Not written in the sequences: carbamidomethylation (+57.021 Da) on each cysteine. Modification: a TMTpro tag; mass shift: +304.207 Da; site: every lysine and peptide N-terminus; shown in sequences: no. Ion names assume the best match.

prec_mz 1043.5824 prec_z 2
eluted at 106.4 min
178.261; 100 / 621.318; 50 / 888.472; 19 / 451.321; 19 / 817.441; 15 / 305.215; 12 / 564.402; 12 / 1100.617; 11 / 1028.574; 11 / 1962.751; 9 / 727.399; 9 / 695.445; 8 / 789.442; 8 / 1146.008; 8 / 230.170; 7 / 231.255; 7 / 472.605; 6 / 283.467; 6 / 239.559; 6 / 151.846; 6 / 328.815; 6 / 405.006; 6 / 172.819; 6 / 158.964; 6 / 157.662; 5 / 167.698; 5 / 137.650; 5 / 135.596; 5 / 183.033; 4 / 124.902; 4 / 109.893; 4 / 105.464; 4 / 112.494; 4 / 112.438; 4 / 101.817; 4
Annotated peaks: 305.215 is tag ion; 451.321 is y1+; 564.402 is y2+; 621.318 is b3+; 695.445 is y3+; 789.442 is a5+; 817.441 is b5+; 888.472 is b6+; 1028.574 is y6+
Possible peptides:
1. SNDPVAVAFADMLK	99%
Modifications: only the fixed ones; Calculated monoisotopic mass: 2085.1426 Da; Intensity explained: 39%; Bond coverage: 7 of 13; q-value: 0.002; From protein: Tropomodulin-3 (Tmod3, Q9JHJ0); Observed mass: 2085.150 Da; Order taken from the database: S1-D3, P4-V5, V7-A8, F9-D11

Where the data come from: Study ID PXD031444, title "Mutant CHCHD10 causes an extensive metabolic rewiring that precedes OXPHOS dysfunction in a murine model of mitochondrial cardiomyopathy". Sample organism: Mus musculus. The sample: material: heart. Proteolysis: trypsin. MS instrument: Orbitrap Fusion Lumos | fragmentation: HCD.